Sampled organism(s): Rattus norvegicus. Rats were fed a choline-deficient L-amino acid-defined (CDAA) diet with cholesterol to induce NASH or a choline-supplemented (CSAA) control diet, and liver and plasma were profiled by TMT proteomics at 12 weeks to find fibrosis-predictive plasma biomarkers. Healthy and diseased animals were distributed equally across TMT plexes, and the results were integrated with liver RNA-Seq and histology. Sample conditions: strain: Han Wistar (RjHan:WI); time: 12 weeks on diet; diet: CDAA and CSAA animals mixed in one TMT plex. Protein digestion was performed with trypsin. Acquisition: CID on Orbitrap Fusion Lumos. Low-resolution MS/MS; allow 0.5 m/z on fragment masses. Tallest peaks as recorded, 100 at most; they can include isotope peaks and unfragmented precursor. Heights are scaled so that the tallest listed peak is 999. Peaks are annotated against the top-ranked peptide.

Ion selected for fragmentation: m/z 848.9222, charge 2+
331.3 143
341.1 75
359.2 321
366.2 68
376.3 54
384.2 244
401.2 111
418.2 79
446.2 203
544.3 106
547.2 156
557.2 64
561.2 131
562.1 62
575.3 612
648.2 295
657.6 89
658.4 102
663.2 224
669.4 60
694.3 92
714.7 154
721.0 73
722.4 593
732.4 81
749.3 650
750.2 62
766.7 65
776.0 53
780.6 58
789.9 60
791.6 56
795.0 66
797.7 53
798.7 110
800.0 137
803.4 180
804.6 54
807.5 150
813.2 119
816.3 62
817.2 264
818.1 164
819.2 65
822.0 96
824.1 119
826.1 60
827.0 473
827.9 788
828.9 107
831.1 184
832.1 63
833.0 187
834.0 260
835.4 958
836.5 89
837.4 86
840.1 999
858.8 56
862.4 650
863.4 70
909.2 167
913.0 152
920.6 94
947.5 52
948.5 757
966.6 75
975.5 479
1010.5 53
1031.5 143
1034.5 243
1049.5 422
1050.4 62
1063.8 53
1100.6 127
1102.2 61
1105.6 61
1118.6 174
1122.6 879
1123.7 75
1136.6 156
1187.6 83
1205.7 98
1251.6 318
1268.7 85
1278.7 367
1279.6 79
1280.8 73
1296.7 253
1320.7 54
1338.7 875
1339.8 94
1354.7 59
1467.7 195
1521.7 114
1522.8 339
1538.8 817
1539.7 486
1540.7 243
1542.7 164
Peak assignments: 401.2 (y3), 561.2 (y4), 648.2 (y5), 749.3 (y6), 862.4 (y7), 975.5 (y8), 1122.6 (y9), 1251.6 (y10), 1338.7 (y11), 359.2 (b1), 446.2 (b2), 575.3 (b3), 722.4 (b4), 835.4 (b5), 948.5 (b6), 1049.5 (b7), 1136.6 (b8), 1296.7 (b9), 1522.8 (b11), 384.2 (y3-17), 544.3 (y4-17), 366.2 (y6-18(2+)), 1105.6 (y9-17), 1320.7 (y11-18), 557.2 (b3-18), 1031.5 (b7-18), 1118.6 (b8-18), 1278.7 (b9-18), 331.3 (a1), 418.2 (a2), 547.2 (a3), 694.3 (a4), 807.5 (a5), 840.1 (precursor-18(2+)), 562.1 (y4 M+1), 750.2 (y6 M+1), 836.5 (b5 M+1), 863.4 (y7 M+1), 1050.4 (b7 M+1), 1123.7 (y9 M+1), 1279.6 (b9-18 M+1), 1339.8 (y11 M+1)
Possible sequences: {"[TMT6plex]-ESEFLLTSC[Carbamidomethyl]PER": 0.99}
Modified residues: a TMT 6/10/11-plex tag on the N-terminus and carbamidomethylation on C9
Monoisotopic mass: 1695.8341 Da
Precursor mass error: -2.5 ppm
Matched intensity: 60%
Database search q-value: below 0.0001
Source protein: IgG receptor FcRn large subunit p51 (Fcgrt, P13599)
Residues: 175-186
Precursor neutral mass: 1695.830 Da